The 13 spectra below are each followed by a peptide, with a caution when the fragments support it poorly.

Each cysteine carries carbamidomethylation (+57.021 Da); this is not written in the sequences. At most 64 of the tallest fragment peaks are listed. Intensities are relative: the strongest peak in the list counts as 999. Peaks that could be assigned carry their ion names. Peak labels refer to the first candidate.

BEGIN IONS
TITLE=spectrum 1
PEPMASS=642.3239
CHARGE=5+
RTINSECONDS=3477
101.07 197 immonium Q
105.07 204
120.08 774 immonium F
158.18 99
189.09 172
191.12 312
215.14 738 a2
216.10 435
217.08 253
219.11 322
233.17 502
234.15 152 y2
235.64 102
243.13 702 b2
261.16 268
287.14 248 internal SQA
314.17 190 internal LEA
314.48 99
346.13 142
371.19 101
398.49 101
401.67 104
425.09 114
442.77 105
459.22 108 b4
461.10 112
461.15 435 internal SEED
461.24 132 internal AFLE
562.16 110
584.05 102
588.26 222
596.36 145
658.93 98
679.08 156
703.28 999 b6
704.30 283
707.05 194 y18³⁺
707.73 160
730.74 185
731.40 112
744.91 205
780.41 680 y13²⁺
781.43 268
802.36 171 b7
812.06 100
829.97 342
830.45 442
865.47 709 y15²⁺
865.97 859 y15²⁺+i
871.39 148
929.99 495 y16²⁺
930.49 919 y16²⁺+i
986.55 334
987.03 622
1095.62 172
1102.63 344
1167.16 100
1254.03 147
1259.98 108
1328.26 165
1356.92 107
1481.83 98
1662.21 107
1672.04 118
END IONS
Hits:
#1 LESEEDVSQAFLEAVAEEKPHVKPYFSK as its M+1 isotope (good)
Calculated mass: 3205.5819 Da
Source protein: Myosin light chain kinase, smooth muscle (MYLK, Q15746)
Taxon: Homo sapiens
Precursor neutral mass: 3206.583 Da (M+1 peak)
Residues whose order the peaks leave open: L1-E2, S3-E4, E5-D6, S8-A10, F11-L12, A14-V15, A16-F26, S27-K28

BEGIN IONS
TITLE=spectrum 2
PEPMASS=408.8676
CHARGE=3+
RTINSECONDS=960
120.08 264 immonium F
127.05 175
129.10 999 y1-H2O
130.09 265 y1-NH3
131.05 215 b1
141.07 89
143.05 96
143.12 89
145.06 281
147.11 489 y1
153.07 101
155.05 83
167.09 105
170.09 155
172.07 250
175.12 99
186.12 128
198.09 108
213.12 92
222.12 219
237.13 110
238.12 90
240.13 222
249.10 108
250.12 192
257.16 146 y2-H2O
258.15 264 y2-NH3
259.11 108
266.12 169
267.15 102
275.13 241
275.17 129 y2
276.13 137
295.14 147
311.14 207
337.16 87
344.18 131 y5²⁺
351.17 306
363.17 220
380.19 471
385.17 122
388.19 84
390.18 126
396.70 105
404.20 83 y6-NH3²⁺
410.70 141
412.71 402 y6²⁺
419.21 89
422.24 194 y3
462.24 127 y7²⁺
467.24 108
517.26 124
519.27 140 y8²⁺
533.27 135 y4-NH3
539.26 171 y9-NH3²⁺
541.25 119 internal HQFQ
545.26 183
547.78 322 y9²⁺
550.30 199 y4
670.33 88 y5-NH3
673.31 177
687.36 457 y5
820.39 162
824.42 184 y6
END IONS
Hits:
#1 [Carbamyl]-SGNVHHQFQK (firm)
Calculated mass: 1223.5796 Da
Precursor error: +1.1 ppm
Precursor neutral mass: 1223.581 Da
Residues whose order the peaks leave open: none

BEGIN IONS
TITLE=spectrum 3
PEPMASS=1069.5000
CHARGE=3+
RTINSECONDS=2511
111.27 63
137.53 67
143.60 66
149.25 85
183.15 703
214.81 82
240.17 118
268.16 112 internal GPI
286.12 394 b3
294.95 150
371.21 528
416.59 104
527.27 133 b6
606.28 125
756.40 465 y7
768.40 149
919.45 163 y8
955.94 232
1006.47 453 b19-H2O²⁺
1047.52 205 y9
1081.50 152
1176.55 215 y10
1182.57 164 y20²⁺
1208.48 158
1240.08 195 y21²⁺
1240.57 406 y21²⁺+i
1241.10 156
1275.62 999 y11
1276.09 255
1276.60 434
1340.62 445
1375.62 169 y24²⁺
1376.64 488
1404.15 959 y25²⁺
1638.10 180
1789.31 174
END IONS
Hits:
#1 MGPIGAEADENQTVEEMKVEQYGPQTTPR as its M+1 isotope (good)
Calculated mass: 3204.4703 Da
Source protein: Neuropeptide Y receptor type 2 (NPY2R, P49146)
Taxon: Homo sapiens
Precursor neutral mass: 3205.478 Da (M+1 peak)
Residues whose order the peaks leave open: M1-P3, E7-A8, E10-K18, G23-R29

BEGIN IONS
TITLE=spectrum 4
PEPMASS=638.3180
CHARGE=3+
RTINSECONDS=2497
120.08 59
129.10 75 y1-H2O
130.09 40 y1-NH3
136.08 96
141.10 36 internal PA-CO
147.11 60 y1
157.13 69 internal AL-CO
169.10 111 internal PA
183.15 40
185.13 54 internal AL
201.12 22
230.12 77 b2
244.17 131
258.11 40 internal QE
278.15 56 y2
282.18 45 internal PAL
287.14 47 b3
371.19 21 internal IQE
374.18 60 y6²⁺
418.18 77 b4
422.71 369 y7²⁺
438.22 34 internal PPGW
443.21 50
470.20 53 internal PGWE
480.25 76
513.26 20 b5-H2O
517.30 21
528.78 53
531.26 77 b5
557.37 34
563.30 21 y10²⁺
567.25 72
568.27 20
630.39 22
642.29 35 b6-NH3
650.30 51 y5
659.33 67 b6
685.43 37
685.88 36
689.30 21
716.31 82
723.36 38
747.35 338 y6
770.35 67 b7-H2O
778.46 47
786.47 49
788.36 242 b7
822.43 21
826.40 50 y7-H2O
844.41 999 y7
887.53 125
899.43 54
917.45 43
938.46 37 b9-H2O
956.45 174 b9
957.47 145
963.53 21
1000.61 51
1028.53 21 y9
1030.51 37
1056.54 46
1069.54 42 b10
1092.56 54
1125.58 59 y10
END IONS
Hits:
#1 TQGMIQEPALPPGWEMK (firm)
Calculated mass: 1911.9223 Da
Precursor error: +5.2 ppm
Source protein: NEDD4-like E3 ubiquitin-protein ligase WWP2 (WWP2, O00308)
Taxon: Homo sapiens
Precursor neutral mass: 1911.932 Da
Residues whose order the peaks leave open: T1-Q2, G13-E15

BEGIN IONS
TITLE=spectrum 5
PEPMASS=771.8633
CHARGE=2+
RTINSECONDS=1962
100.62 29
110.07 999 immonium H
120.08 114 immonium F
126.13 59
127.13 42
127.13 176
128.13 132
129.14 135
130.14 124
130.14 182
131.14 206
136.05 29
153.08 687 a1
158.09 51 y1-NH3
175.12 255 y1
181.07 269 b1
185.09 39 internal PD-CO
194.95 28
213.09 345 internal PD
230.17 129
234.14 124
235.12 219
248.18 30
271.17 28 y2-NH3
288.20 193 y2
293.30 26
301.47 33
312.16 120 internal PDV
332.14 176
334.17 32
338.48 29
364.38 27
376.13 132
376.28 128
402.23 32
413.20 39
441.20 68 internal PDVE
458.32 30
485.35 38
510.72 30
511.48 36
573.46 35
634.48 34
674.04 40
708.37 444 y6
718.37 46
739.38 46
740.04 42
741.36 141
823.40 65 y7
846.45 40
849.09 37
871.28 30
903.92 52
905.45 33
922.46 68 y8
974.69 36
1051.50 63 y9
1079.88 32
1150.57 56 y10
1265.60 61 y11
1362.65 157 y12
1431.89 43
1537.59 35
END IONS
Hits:
#1 [Carbamyl]-HPDVEVDGFSELR (firm)
Calculated mass: 1541.7110 Da
Precursor error: +0.7 ppm
Source protein: Poly [ADP-ribose] polymerase 1 (PARP1, P09874)
Taxon: Homo sapiens
Precursor neutral mass: 1541.712 Da
Residues whose order the peaks leave open: G8-E11

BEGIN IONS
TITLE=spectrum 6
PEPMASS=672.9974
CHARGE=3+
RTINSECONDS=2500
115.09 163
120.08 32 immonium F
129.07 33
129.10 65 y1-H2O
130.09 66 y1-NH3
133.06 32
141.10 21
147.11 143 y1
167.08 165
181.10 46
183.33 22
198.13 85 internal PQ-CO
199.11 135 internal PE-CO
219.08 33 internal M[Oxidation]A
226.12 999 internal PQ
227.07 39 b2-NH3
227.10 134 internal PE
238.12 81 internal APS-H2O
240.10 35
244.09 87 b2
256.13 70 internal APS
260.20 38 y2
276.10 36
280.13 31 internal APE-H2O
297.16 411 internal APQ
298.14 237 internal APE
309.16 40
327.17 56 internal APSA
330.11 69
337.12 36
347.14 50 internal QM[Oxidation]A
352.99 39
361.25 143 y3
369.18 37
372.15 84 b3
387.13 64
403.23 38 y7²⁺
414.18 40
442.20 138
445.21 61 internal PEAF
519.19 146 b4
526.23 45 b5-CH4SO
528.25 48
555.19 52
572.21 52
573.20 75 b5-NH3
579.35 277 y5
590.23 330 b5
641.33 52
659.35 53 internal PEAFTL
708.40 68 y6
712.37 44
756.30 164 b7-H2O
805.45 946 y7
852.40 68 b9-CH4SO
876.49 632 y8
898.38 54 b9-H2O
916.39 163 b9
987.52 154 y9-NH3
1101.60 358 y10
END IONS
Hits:
#1 DQQM[Oxidation]APSAAPQAPEAFTLK (firm)
Calculated mass: 2015.9622 Da
Precursor error: +4.0 ppm
Source protein: Tubulin epsilon and delta complex protein 2 (TEDC2, Q7L2K0)
Taxon: Homo sapiens
Precursor neutral mass: 2015.970 Da
Residues whose order the peaks leave open: D1-Q2, P6-A9, P10-Q11, A15-F16

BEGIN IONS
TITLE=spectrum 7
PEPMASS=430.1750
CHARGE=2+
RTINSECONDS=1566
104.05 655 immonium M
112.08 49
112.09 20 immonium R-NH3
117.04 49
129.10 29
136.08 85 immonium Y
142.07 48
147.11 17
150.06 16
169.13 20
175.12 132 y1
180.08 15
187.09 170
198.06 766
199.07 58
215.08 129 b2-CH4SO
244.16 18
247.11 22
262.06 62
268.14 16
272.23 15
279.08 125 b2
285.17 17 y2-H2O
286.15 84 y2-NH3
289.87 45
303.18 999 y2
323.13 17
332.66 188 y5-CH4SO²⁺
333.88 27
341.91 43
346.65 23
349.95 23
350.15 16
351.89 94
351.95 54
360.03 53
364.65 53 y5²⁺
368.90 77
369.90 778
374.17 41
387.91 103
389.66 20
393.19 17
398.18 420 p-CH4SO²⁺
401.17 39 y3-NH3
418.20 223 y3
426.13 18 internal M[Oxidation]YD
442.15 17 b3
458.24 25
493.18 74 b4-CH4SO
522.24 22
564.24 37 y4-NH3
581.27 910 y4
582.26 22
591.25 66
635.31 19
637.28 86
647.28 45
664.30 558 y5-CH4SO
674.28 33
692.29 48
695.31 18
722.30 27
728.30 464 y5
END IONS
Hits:
#1 MM[Oxidation]YDQR (firm)
Calculated mass: 858.3364 Da
Precursor error: -1.1 ppm
Source protein: Nuclear migration protein nudC (NUDC, Q9Y266)
Taxon: Homo sapiens
Precursor neutral mass: 858.335 Da
Residues whose order the peaks leave open: none

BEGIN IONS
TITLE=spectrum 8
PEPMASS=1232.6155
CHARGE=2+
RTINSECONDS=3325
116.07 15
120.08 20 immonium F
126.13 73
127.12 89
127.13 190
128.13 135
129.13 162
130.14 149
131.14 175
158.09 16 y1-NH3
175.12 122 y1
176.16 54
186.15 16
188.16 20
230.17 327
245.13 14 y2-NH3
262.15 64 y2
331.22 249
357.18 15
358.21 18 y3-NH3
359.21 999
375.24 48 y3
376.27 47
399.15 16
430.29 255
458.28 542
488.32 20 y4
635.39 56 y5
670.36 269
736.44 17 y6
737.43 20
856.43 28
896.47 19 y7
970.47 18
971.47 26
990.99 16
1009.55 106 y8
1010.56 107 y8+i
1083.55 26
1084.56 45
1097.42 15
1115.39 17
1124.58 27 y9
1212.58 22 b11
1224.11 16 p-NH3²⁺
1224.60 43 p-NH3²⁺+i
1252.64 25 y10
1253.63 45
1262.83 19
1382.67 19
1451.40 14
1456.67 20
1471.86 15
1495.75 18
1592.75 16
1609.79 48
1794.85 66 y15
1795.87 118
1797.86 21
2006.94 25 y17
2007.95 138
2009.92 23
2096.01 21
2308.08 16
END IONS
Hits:
#1 TKEVPDGENLEQDLCTFLISR (good)
Calculated mass: 2463.1952 Da
Precursor error: +8.6 ppm
Source protein: Phosphatidylinositol 3-kinase catalytic subunit type 3 (PIK3C3, Q8NEB9)
Taxon: Homo sapiens
Precursor neutral mass: 2463.216 Da
Residues whose order the peaks leave open: T1-V4, P5-D6, G7-E11

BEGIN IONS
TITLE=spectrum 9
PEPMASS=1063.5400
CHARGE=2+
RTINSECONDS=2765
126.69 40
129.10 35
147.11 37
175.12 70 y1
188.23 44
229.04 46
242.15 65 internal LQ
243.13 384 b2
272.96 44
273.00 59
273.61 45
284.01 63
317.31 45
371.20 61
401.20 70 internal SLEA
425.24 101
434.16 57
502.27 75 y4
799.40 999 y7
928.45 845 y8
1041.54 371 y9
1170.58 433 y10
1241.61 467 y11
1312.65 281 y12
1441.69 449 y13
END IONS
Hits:
#1 LELQSLEAAEIEPEAQAQR as its M+1 isotope (fair)
#2 LELQ[Deamidated]SLEAAEIEPEAQAQR (speculative)
The extra dalton could be deamidation or an isotope peak.
Source protein: Serine/threonine-protein kinase 11-interacting protein (STK11IP, Q8N1F8)
Taxon: Homo sapiens
Precursor neutral mass: 2125.065 Da (M+1 peak)

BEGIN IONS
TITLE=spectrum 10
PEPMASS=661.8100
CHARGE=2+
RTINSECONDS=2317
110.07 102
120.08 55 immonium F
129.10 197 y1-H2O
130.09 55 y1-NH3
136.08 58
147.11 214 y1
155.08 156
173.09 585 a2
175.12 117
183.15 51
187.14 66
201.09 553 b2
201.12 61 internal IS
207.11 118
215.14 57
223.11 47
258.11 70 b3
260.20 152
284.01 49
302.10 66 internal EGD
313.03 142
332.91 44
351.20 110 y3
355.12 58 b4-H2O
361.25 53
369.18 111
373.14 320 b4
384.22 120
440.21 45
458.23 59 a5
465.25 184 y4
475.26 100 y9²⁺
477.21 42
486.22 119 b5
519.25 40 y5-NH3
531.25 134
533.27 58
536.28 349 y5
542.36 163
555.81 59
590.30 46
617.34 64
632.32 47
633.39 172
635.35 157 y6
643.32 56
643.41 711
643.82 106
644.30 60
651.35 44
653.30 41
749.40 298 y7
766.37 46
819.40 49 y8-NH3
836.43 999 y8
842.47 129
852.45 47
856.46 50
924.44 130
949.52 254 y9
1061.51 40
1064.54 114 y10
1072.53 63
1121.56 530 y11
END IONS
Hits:
#1 AEGDISNVANGFK as its M+1 isotope (good)
Calculated mass: 1320.6310 Da
Source protein: Ataxin-10 (ATXN10, Q9UBB4)
Taxon: Homo sapiens
Precursor neutral mass: 1321.605 Da (M+1 peak)
Residues whose order the peaks leave open: A1-E2, G11-F12

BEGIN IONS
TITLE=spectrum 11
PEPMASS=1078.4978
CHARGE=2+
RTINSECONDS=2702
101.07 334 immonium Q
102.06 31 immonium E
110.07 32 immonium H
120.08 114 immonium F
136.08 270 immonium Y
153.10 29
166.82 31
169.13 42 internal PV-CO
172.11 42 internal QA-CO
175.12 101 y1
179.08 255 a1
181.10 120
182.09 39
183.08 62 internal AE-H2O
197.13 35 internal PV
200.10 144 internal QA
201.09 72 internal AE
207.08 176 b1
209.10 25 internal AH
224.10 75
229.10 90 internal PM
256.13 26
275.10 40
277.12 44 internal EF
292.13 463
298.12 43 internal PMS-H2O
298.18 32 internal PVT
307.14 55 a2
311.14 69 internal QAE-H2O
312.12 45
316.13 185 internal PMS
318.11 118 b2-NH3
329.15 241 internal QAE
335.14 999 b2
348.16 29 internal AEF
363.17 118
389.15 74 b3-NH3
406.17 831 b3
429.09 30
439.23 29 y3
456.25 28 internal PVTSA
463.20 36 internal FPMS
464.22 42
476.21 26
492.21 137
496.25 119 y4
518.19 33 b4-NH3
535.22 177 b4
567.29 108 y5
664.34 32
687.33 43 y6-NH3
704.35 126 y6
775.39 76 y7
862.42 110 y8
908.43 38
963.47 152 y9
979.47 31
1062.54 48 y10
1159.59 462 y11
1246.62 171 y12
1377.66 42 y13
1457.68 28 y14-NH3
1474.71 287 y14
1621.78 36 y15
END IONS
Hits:
#1 [Carbamyl]-YQAEFPMSPVTSAHAGTYR (firm)
Calculated mass: 2154.9793 Da
Precursor error: +0.8 ppm
Precursor neutral mass: 2154.981 Da
Residues whose order the peaks leave open: T17-Y18

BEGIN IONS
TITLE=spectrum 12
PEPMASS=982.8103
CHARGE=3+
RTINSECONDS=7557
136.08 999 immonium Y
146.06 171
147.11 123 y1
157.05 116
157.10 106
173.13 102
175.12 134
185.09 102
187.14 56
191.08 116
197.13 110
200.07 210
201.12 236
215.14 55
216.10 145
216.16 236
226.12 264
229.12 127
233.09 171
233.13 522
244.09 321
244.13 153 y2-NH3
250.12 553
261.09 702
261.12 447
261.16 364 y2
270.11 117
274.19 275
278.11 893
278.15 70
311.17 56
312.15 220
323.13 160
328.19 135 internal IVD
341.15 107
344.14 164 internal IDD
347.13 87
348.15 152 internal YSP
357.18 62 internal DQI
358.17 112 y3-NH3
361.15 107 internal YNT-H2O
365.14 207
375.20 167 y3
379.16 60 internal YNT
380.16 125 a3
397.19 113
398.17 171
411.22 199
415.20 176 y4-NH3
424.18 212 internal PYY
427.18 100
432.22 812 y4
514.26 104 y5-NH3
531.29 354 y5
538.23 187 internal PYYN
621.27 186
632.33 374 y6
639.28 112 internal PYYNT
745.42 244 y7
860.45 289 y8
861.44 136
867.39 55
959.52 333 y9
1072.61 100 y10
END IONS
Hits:
#1 [Carbamyl]-NYSPYYNTIDDLKDQIVDLTVGNNK as its M+1 isotope (good)
Calculated mass: 2944.4090 Da
Source protein: Keratin, type I cytoskeletal 9 (KRT9, P35527)
Taxon: Homo sapiens
Precursor neutral mass: 2945.409 Da (M+1 peak)
Residues whose order the peaks leave open: N1-Q15

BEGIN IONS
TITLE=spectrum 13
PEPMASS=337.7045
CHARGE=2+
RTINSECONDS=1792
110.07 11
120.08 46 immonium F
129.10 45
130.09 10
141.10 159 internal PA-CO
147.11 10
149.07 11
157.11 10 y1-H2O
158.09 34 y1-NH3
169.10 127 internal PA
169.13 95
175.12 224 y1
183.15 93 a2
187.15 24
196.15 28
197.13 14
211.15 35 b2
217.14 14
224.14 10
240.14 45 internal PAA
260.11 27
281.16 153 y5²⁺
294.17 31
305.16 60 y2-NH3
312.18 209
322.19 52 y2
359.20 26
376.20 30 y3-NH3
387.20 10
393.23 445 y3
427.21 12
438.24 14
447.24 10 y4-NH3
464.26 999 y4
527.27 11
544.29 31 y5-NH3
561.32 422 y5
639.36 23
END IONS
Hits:
#1 LPAAFR (firm)
Calculated mass: 673.3911 Da
Precursor error: +4.9 ppm
Source protein: Tubulin epsilon and delta complex protein 2 (TEDC2, Q7L2K0)
Taxon: Homo sapiens
Precursor neutral mass: 673.394 Da
Residues whose order the peaks leave open: none

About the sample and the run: The sample derives from Homo sapiens. The proteins underwent trypsin digestion. The method of fragmentation was HCD.